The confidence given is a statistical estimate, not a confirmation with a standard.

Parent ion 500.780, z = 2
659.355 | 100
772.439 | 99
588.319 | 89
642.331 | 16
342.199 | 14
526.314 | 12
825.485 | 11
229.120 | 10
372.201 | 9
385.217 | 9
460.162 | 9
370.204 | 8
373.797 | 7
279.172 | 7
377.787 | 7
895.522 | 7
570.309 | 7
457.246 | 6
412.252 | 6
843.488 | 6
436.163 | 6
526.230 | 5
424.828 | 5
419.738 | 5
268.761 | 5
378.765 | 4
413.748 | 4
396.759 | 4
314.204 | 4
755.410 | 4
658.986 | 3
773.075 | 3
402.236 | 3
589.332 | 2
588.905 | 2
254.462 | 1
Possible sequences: {"DILAWLNR": 0.90}
Modified residues: none
Formula: C46H73N13O12
Monoisotopic mass: 999.5502 Da
Explained intensity: 68%
Backbone bonds with an ion: 3 of 7
Precursor neutral mass: 999.545 Da
Fragment matches: 588.32 (y4) | 659.36 (y5 +A) | 772.44 (y6 +L) | 342.20 (b3 +DIL) | 385.22 (y3-NH3) | 570.31 (y4-H2O) | 642.33 (y5-NH3) | 755.41 (y6-NH3) | 314.20 (a3)

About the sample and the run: The digestion used trypsin. The instrument was timsTOF Pro.